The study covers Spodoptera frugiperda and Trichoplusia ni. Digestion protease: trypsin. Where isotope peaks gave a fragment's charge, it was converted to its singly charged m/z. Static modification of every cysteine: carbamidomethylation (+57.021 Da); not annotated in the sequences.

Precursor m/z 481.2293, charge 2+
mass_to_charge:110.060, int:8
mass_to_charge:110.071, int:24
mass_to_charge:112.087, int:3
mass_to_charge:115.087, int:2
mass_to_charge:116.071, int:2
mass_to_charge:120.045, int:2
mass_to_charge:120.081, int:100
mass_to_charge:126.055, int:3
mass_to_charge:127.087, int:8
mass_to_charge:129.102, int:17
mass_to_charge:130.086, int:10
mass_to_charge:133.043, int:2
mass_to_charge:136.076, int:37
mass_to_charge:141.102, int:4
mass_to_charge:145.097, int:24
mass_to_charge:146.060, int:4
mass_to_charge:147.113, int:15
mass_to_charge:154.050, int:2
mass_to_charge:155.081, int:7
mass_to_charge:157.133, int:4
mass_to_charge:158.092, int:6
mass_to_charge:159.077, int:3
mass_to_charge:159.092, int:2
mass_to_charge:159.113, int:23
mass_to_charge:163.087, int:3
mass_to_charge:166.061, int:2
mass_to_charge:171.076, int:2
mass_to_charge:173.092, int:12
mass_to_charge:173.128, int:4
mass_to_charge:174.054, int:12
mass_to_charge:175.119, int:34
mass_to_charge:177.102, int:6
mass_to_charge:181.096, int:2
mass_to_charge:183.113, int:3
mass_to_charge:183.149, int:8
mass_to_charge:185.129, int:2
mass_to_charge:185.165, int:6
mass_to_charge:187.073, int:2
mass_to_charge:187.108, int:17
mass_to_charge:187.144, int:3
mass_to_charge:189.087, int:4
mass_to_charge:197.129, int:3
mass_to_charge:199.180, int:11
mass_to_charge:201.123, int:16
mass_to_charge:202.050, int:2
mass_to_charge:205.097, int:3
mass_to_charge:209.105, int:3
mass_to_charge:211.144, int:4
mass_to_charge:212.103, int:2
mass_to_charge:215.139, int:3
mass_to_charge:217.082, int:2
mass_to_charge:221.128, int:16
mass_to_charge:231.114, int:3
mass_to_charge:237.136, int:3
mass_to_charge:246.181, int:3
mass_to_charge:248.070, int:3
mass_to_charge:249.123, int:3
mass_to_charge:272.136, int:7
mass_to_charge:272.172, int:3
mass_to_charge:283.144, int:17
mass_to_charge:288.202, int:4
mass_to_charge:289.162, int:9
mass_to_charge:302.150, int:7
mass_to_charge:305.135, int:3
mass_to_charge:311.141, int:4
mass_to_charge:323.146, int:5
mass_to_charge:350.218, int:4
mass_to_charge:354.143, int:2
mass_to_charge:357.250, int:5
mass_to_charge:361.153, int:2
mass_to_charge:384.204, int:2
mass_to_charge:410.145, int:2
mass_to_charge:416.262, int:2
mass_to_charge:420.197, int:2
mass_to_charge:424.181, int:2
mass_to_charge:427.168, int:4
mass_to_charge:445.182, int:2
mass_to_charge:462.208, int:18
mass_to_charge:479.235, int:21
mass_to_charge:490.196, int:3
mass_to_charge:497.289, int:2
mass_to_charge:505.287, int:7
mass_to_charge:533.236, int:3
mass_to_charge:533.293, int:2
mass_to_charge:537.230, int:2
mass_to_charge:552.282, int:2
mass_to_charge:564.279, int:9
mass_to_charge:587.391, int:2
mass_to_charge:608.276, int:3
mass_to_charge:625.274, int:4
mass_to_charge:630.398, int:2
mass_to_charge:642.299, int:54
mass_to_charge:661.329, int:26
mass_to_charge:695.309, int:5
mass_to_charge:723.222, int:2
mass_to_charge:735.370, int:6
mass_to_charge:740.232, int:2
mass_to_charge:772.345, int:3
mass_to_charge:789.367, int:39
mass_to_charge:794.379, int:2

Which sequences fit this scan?
ATFYW[Trp->Kynurenin]NR
Conf.: 90%

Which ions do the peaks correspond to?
{"imm(F)": 120.08, "y4": 642.30, "y5": 789.37, "imm(Y)": 136.08, "y1": 175.12, "a2": 145.10, "y3": 479.24, "y3-NH3": 462.21, "FY-CO internal": 283.14, "TF-CO internal": 221.13, "b2": 173.09, "y2": 289.16, "y2-NH3": 272.14, "b3-H2O": 302.15, "b2-H2O": 155.08, "y1-NH3": 158.09, "y4-NH3": 625.27, "FY internal": 311.14, "imm(R-NH3)": 112.09, "TF-H2O internal": 231.11, "TF internal": 249.12, "y5-NH3": 772.35, "YW[Trp->Kynurenin] internal": 354.14, "imm(W)": 159.09}

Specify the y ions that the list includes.
y1, y2, y3, y4 and y5.